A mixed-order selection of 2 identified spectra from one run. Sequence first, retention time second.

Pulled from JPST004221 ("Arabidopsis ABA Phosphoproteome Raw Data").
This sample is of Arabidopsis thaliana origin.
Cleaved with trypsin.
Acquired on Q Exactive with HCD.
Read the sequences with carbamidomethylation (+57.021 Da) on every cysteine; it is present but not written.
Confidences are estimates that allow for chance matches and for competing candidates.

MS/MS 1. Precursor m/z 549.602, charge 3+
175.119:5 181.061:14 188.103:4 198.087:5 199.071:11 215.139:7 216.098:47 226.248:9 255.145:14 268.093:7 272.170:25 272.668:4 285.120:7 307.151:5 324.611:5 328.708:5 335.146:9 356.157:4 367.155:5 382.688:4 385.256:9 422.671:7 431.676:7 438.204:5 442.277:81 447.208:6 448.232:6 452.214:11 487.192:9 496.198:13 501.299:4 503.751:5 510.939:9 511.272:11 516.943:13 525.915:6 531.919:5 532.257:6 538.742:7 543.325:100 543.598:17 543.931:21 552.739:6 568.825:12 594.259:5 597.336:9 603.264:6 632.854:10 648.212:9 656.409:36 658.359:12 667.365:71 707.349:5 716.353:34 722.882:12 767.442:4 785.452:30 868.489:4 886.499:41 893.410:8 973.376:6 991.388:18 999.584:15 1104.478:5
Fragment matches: y1 at 175.119, y2 at 272.170, y3 at 385.256, y4 at 442.277, y5 at 543.325, y6 at 656.409, y6++ at 328.708, y7 at 785.452, y8 at 886.499, y9 at 999.584, y10++ at 568.825, y11++ at 597.336, y12++ at 632.854, y13++ at 716.353, b2 at 216.098, b6 at 648.212, b6++ at 324.611, b8++ at 431.676, b9 at 991.388, b9++ at 496.198, b10 at 1104.478, b10++ at 552.739, b11++ at 603.264, y2-NH3 at 255.145, y7-H2O at 767.442, y8-H2O at 868.489, y13-H3PO4++ at 667.365, y13-H2O++ at 707.349, b2-H2O at 198.087, b2-NH3 at 199.071, b3-H3PO4 at 285.120, b4-H3PO4 at 356.157, b8-H3PO4++ at 382.688, b8-H2O++ at 422.671, b9-H3PO4 at 893.410, b9-H2O at 973.376, b9-H3PO4++ at 447.208, b9-H2O++ at 487.192, b10-H3PO4++ at 503.751, b11-H2O++ at 594.259, a2 at 188.103, precursor-H3PO4+++ at 516.943, precursor-H2O+++ at 543.598, precursor-NH3+++ at 543.931, int LT at 215.139
Ranking:
* SQS[+79.9663]AGHLTELTGLPR, 0.99
RT: 70.8 min

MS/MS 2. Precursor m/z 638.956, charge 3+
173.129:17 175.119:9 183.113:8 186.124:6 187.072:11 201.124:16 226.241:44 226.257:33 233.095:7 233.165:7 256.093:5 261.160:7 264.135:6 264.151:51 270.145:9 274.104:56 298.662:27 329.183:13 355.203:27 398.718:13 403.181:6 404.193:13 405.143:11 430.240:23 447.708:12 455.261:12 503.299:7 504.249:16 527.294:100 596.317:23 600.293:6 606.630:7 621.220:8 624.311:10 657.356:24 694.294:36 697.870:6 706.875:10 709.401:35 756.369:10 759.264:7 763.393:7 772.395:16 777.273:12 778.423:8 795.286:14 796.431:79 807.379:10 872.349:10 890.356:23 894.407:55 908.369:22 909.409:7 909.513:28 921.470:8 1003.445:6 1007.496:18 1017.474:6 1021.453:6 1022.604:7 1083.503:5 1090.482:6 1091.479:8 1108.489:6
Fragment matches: y1 at 175.119, y4 at 430.240, y5 at 527.294, y5++ at 264.151, y6 at 694.294, y7 at 807.379, y7++ at 404.193, y8 at 894.407, y8++ at 447.708, y9 at 1007.496, y9++ at 504.249, b3 at 274.104, b4 at 405.143, b6 at 621.220, b8 at 795.286, b9 at 908.369, b10 at 1021.453, b11 at 1108.489, y6-H3PO4 at 596.317, y6-H3PO4++ at 298.662, y7-H3PO4 at 709.401, y7-H3PO4++ at 355.203, y8-H3PO4 at 796.431, y8-H3PO4++ at 398.718, y9-H3PO4 at 909.513, y9-H3PO4++ at 455.261, y10-H3PO4 at 1022.604, y14-H3PO4++ at 706.875, y15-H3PO4++ at 772.395, b3-H2O at 256.093, b8-H2O at 777.273, b9-H2O at 890.356, b10-H2O at 1003.445, b11-H2O at 1090.482, int SL-CO at 173.129, int SL-H2O at 183.113, int GE at 187.072, int SL at 201.124, int MT at 233.095, int DSSL at 403.181, b11-H2O isotope at 1091.479
Ranking:
* SGEMTDSSLLSIS[+79.9663]PPSAR, 0.99
RT: 93.1 min